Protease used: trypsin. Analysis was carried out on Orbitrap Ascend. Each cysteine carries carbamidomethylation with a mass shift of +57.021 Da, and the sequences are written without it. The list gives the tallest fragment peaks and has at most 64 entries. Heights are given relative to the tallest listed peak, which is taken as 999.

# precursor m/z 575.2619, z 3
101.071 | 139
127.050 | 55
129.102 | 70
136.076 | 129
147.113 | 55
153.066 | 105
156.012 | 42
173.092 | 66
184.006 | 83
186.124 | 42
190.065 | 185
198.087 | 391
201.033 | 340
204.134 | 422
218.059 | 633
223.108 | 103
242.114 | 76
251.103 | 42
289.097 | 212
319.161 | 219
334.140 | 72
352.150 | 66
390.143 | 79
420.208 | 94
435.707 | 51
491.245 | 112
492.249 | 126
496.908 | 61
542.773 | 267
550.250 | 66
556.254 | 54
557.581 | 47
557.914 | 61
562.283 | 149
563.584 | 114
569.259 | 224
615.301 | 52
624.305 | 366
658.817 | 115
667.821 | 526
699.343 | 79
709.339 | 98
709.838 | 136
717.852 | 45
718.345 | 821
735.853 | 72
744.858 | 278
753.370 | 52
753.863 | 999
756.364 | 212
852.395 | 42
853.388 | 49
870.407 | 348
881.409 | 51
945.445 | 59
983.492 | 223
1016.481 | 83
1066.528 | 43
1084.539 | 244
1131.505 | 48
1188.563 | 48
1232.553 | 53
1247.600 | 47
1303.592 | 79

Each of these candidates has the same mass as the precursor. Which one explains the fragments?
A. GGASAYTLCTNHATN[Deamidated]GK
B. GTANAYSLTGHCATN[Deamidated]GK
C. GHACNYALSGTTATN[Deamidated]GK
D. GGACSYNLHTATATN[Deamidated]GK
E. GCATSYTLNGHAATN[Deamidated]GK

E fits best.

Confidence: high, 99%
Assignments: {"147.113": "y1+", "204.134": "y2+", "319.161": "y3+", "420.208": "y4+", "491.245": "y5+", "562.283": "y6+", "699.343": "y7+", "756.364": "y8+", "870.407": "y9+", "435.707": "y9++", "983.492": "y10+", "492.249": "y10++", "1084.539": "y11+", "542.773": "y11++", "1247.600": "y12+", "624.305": "y12++", "667.821": "y13++", "718.345": "y14++", "753.863": "y15++", "556.254": "y16+++", "218.059": "b2+", "289.097": "b3+", "390.143": "b4+", "129.102": "y1-H2O+", "186.124": "y2-H2O+", "852.395": "y9-H2O+", "853.388": "y9-NH3+", "1066.528": "y11-H2O+", "615.301": "y12-H2O++", "658.817": "y13-H2O++", "709.339": "y14-H2O++", "709.838": "y14-NH3++", "744.858": "y15-H2O++", "190.065": "a2+", "569.259": "prec-H2O+++", "173.092": "internal AT", "223.108": "internal SY-CO", "251.103": "internal SY", "334.140": "internal TSY-H2O", "352.150": "internal TSY", "136.076": "imm. Y"}